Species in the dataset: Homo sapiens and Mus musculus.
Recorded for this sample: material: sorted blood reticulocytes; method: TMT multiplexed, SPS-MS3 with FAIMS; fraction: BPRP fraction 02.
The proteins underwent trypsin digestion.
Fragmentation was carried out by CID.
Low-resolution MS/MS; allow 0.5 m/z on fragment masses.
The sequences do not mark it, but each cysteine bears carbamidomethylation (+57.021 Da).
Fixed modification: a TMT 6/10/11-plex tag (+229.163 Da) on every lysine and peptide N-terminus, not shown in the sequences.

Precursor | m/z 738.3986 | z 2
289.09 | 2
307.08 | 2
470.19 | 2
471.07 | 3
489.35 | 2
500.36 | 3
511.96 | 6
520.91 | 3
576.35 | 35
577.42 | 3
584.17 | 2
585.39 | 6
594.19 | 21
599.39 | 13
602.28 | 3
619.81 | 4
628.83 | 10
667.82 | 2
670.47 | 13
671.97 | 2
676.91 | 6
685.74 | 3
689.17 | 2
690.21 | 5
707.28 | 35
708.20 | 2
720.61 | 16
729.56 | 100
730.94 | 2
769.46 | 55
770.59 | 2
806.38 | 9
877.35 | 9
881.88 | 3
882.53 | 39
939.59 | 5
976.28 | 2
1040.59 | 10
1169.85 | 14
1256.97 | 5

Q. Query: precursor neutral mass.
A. Result 1474.783 Da; calc: (m/z − 1.00728) × 2.

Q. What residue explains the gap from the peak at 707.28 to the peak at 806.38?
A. The gap comes to 99.10. The residue that fits is valine (V), residue mass 99.07.

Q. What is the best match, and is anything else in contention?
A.
1. QAAVAVLGTESNS (very high, 99%)

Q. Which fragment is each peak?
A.
- y(3)-18, 289.09
- y(3), 307.08
- b(3), 500.36
- y(6), 594.19
- b(4), 599.39
- b(5), 670.47
- y(7)-18, 689.17
- y(7)-17, 690.21
- y(7), 707.28
- y(7) 13C, 708.20
- precursor-18^2, 729.56
- b(6), 769.46
- b(6) 13C, 770.59
- y(8), 806.38
- y(9), 877.35
- b(7), 882.53
- b(8), 939.59
- b(9), 1040.59
- b(10), 1169.85